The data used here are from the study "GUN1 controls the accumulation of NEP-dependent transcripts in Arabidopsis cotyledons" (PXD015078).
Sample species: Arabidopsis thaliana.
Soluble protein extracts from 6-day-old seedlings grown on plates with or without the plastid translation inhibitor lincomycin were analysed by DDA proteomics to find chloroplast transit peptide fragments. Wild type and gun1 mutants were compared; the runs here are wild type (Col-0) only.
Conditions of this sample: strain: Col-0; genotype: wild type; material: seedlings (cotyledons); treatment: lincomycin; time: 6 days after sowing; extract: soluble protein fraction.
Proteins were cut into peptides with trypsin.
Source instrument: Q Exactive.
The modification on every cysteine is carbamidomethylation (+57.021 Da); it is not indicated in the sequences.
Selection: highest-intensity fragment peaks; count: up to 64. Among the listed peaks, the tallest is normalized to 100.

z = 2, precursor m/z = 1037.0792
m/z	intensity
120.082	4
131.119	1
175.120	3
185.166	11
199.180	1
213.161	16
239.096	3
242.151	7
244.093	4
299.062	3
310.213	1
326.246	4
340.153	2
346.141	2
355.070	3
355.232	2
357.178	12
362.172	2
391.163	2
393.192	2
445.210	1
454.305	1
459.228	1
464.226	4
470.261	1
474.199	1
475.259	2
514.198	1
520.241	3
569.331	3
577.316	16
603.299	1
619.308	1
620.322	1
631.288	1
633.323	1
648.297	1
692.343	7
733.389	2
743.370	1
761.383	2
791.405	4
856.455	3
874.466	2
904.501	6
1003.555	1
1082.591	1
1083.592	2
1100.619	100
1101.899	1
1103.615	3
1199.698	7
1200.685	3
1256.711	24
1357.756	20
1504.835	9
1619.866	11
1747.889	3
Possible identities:
1) VILQDFTGVPVIVDLAAM(+15.99)R: tentative
2) VILQDFTGVPVLVDLASMR: doubtful
Another sequence also explains some of the peaks.
Measured neutral mass: 2072.144 Da
Explained peaks for the leading candidate: 175.120: y1 +R, 393.192: y3 +AM(+15.99), 464.226: y4 +A, 577.316: y5 +L, 692.343: y6 +D, 791.405: y7 +V, 904.501: y8 +I, 1003.555: y9 +V, 1100.619: y10 +P, 1199.698: y11 +V, 1256.711: y12 +G, 1357.756: y13 +T, 1504.835: y14 +F, 1619.866: y15 +D, 1747.889: y16 +Q, 213.161: b2 +VI, 326.246: b3 +L, 454.305: b4 +Q, 569.331: b5 +D, 874.466: b8 +FTG, 1082.591: y10-H2O, 1083.592: y10-NH3, 856.455: b8-H2O, 185.166: a2, 242.151: int. LQ, 244.093: int. QD, 310.213: int. PVI, 357.178: int. LQD, 391.163: int. QDF, 470.261: int. ILQD, 120.082: imm(F)